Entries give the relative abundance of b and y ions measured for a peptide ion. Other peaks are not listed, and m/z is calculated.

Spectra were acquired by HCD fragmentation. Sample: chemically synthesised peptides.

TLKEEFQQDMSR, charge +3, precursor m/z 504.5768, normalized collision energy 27
	(175.119 141) "y1"
	(215.139 337) "b2"
	(262.151 193) "y2"
	(318.642 38) "y5(2+)"
	(374.697 48) "b6(2+)"
	(393.191 414) "y3"
	(456.206 64) "y7(2+)"
	(472.277 35) "b4"
	(502.756 29) "b8(2+)"
	(508.218 841) "y4"
	(560.269 37) "b9(2+)"
	(601.319 353) "b5"
	(636.277 999) "y5"
	(649.296 704) "y10(2+)"
	(705.838 74) "y11(2+)"
	(748.388 273) "b6"
	(876.446 136) "b7"
	(1040.447 26) "y8"
	(1169.489 58) "y9"

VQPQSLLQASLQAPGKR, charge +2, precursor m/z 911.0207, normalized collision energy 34
	(175.119 374) "y1"
	(228.134 383) "b2"
	(325.187 23) "b3"
	(360.235 39) "y3"
	(453.246 24) "b4"
	(457.288 663) "y4"
	(464.272 17) "y9(2+)"
	(528.325 380) "y5"
	(584.844 24) "y11(2+)"
	(641.385 25) "y12(2+)"
	(653.362 48) "b6"
	(656.384 247) "y6"
	(684.902 63) "y13(2+)"
	(748.931 35) "y14(2+)"
	(766.446 47) "b7"
	(769.468 209) "y7"
	(797.457 809) "y15(2+)"
	(856.500 609) "y8"
	(894.504 30) "b8"
	(927.537 850) "y9"
	(965.541 23) "b9"
	(1055.596 999) "y10"
	(1168.680 813) "y11"
	(1281.764 267) "y12"
	(1368.796 564) "y13"
	(1496.854 88) "y14"
	(1593.907 619) "y15"

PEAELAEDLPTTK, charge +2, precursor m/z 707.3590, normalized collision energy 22
	(147.113 85) "y1"
	(227.103 999) "b2"
	(248.160 102) "y2"
	(298.140 523) "b3"
	(349.208 54) "y3"
	(427.182 744) "b4"
	(446.261 988) "y4"
	(540.266 668) "b5"
	(559.345 545) "y5"
	(594.311 42) "y11(2+)"
	(611.304 417) "b6"
	(658.833 24) "y12(2+)"
	(674.372 288) "y6"
	(740.346 218) "b7"
	(803.415 592) "y7"
	(855.373 436) "b8"
	(874.452 961) "y8"
	(968.457 344) "b9"
	(987.536 475) "y9"
	(1116.578 274) "y10"
	(1166.558 36) "b11"
	(1187.615 665) "y11"
	(1267.605 32) "b12"
	(1316.658 126) "y12"

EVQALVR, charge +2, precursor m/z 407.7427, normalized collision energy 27
	(175.119 280) "y1"
	(229.118 92) "b2"
	(229.658 2) "y4(2+)"
	(274.187 369) "y2"
	(293.687 54) "y5(2+)"
	(343.221 18) "y6(2+)"
	(357.177 22) "b3"
	(387.271 441) "y3"
	(428.214 6) "b4"
	(458.309 999) "y4"
	(586.367 990) "y5"
	(685.436 20) "y6"

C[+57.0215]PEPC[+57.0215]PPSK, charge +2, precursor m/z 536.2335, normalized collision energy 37
	(147.113 53) "y1"
	(234.145 47) "y2"
	(258.091 176) "b2"
	(331.198 126) "y3"
	(343.171 91) "y6(2+)"
	(387.133 313) "b3"
	(428.250 999) "y4"
	(456.218 36) "y8(2+)"
	(484.186 40) "b4"
	(588.281 98) "y5"
	(644.217 70) "b5"
	(685.334 484) "y6"
	(814.376 93) "y7"
	(911.429 65) "y8"

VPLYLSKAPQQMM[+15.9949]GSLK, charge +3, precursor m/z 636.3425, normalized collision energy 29
	(147.113 213) "y1"
	(197.128 356) "b2"
	(260.197 38) "y2"
	(310.213 104) "b3"
	(347.229 17) "y3"
	(404.250 52) "y4"
	(473.276 59) "b4"
	(518.252 178) "y9(2+)"
	(553.770 50) "y10(2+)"
	(617.818 111) "y11(2+)"
	(661.334 422) "y12(2+)"
	(682.326 65) "y6"
	(717.876 518) "y13(2+)"
	(799.407 999) "y14(2+)"
	(801.487 17) "b7"
	(810.385 110) "y7"
	(855.950 518) "y15(2+)"
	(904.476 417) "y16(2+)"
	(938.443 32) "y8"
	(1035.496 387) "y9"
	(1106.533 168) "y10"
	(1234.628 28) "y11"
	(1321.660 46) "y12"

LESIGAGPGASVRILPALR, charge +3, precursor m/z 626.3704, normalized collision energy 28
	(175.119 17) "y1"
	(243.134 238) "b2"
	(330.166 149) "b3"
	(443.250 15) "b4"
	(456.293 10) "y4"
	(469.319 3) "y8(2+)"
	(500.271 7) "b5"
	(512.835 6) "y9(2+)"
	(571.309 9) "b6"
	(576.864 3) "y11(2+)"
	(598.325 4) "b13(2+)"
	(625.391 124) "y12(2+)"
	(653.901 317) "y13(2+)"
	(689.420 176) "y14(2+)"
	(717.931 999) "y15(2+)"
	(725.383 3) "b8"
	(774.473 149) "y16(2+)"
	(817.989 613) "y17(2+)"
	(882.510 63) "y18(2+)"

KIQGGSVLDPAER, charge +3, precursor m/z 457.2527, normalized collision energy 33
	(175.119 105) "y1"
	(236.629 314) "y4(2+)"
	(242.186 9) "b2"
	(242.648 3) "b5(2+)"
	(294.143 22) "y5(2+)"
	(304.162 29) "y2"
	(370.245 30) "b3"
	(375.199 150) "y3"
	(427.266 5) "b4"
	(472.246 999) "y9(2+)"
	(472.251 999) "y4"
	(484.288 16) "b5"
	(571.320 142) "b6"
	(587.278 174) "y5"
	(670.388 264) "b7"
	(700.362 71) "y6"
	(783.472 26) "b8"
	(799.431 3) "y7"
	(898.499 28) "b9"

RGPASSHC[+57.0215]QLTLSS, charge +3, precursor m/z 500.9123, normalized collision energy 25
	(106.050 57) "y1"
	(193.082 492) "y2"
	(306.166 35) "y3"
	(347.175 22) "b7(2+)"
	(382.220 9) "b4"
	(427.190 48) "b8(2+)"
	(469.252 8) "b5"
	(491.220 498) "b9(2+)"
	(547.762 686) "b10(2+)"
	(556.284 20) "b6"
	(598.285 999) "b11(2+)"
	(654.828 372) "b12(2+)"
	(693.343 61) "b7"
	(698.344 248) "b13(2+)"
	(853.373 36) "b8"
	(981.432 8) "b9"
	(1094.516 10) "b10"